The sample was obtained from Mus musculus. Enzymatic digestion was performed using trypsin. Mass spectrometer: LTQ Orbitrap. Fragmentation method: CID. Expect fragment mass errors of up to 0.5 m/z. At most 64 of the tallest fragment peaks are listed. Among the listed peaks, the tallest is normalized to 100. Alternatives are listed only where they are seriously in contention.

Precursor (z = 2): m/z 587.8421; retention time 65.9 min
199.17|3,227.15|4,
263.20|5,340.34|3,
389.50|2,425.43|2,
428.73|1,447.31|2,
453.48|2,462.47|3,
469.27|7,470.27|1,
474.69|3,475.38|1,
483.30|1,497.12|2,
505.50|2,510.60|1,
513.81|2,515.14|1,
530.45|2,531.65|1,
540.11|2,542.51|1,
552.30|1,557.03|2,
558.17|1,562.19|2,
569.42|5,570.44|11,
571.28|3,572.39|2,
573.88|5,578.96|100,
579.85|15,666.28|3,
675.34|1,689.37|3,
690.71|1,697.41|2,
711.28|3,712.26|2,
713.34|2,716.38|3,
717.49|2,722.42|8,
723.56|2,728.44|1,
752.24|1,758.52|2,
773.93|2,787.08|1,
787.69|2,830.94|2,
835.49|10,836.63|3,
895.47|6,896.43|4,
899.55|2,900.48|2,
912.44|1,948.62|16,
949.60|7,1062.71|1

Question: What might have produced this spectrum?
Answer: ILILEMDISK [95%]

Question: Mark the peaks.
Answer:
578.96 precursor-H2O++
948.62 y8
835.49 y7
722.42 y6
949.60 y8 isotope
227.15 b2
836.63 y7 isotope
199.17 a2
340.34 b3
462.47 y4
723.56 y6 isotope

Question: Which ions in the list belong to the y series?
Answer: y4, y6, y7 and y8.